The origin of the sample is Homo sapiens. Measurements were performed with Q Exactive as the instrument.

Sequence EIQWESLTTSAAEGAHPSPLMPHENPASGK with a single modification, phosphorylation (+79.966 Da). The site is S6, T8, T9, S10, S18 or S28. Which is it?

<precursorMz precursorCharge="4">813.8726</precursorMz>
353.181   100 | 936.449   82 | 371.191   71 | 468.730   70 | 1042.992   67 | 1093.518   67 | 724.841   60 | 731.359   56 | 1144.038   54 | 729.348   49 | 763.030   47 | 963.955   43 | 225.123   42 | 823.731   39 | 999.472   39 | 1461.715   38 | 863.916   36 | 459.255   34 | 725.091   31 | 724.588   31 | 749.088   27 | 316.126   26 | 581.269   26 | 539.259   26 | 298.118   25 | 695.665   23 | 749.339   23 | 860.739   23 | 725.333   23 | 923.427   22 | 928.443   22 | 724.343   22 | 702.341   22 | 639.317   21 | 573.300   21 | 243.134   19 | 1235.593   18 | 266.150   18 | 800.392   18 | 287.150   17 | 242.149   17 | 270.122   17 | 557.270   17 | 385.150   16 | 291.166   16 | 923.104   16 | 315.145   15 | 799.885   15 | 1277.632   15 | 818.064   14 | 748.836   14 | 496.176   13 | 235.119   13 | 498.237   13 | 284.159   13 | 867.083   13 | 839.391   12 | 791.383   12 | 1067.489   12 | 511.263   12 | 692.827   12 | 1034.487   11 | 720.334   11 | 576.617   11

The site that agrees with y23+++ at 763.030 and y23++ at 1144.038 is S6 and not T8. Compatible with y22+++ at 729.348, y23+++ at 763.030 and y23++ at 1144.038: S6. Not compatible: T9. With the modification on S6 there is a fit to y22+++ at 729.348, y21++ at 1042.992 and y23++ at 1144.038; with it on S10 there is not. S6 carries the modification: EIQWES[Phospho]LTTSAAEGAHPSPLMPHENPASGK.

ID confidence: 95%
Assignments:
225.12  b2-H2O
235.12  HP internal
242.15  IQ internal
243.13  b2
287.15  y6++
291.17  y3
298.12  WE-H2O internal
315.15  QW internal
316.13  WE internal
353.18  b3-H2O
371.19  b3
459.26  y5
468.73  y9++
539.26  b4-H2O
557.27  b4
573.30  y6
639.32  y12++
695.67  y21+++
702.34  y7
729.35  y22+++
731.36  y14++
763.03  y23+++
791.38  y15-NH3++
799.89  y15++
800.39  y15++ isotope
839.39  y8
863.92  y17++
928.44  y18++
936.45  y9
963.96  y19++
999.47  y20++
1034.49  y21-NH3++
1042.99  y21++
1067.49  y10
1144.04  y23++
1277.63  y12
1461.72  y14